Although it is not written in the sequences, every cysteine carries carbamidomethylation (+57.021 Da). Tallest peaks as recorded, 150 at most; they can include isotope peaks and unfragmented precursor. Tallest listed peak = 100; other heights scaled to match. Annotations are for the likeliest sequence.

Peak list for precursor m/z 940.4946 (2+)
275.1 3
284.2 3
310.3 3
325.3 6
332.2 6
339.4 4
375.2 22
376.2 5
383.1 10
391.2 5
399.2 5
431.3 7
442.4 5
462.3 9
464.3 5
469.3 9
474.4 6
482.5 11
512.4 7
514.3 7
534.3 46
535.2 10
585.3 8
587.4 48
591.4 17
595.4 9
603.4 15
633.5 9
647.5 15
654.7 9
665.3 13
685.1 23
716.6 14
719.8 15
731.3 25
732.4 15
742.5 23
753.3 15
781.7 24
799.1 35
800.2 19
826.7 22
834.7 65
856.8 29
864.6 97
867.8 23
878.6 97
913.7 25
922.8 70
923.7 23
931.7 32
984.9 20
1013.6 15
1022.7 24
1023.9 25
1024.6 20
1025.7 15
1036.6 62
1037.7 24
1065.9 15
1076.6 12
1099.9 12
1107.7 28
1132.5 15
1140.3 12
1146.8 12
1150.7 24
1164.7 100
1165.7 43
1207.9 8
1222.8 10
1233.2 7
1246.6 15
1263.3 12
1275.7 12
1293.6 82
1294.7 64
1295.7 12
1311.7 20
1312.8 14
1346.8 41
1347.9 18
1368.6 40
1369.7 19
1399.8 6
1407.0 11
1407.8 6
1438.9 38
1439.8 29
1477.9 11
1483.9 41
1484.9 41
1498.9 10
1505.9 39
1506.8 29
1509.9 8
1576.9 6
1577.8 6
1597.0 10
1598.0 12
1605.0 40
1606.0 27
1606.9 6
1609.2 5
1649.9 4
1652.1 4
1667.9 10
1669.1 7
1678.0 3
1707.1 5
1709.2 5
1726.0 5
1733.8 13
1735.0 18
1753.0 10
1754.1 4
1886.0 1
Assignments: y3 +VEK (375.2) | y4 +V (474.4) | y5 +L (587.4) | y7 +GD(na) (781.7) | y8 +P (878.6) | y10 +SA (1036.6) | y11 +A (1107.7) | y12 +G (1164.7) | y13 +F (1311.7) | y14 +G (1368.6) | y14^2+ (685.1) | y15 +D (1483.9) | y15^2+ (742.5) | y16 +I (1597.0) | y16^2+ (799.1) | y17 +A (1667.9) | y17^2+ (834.7) | b3 +VIA (284.2) | b5 +ID (512.4) | b7 +GF (716.6) | b14 (1293.6) | b15 +L (1407.0) | b16 +V (1505.9) | b17 +V (1605.0) | b18 +E (1733.8) | y17-H2O (1649.9) | b10-H2O (913.7) | b14-H2O (1275.7) | a17 (1576.9) | precursor-H2O^2+ (931.7) | y3 M+1 (376.2) | y10 M+1 (1037.7) | y12 M+1 (1165.7) | b14 M+1 (1294.7) | y13 M+1 (1312.8) | y14 M+1 (1369.7) | b15 M+1 (1407.8) | y15 M+1 (1484.9) | b16 M+1 (1506.8) | y16 M+1 (1598.0) | b17 M+1 (1606.0) | y17 M+1 (1669.1)
Candidate: VIAIDGFGASAPGDLVVEK and a sodium ion in place of a proton (+21.982 Da), position not fixed by the fragments, 90%
Taxon: Staphylococcus aureus
Precursor neutral mass: 1878.975 Da

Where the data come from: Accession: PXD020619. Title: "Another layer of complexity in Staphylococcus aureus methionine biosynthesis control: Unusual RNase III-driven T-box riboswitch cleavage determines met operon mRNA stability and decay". The sample was sourced from Staphylococcus aureus subsp. aureus str. Newman. The enzyme used for digestion was trypsin. Fragment tolerance: 0.5 m/z.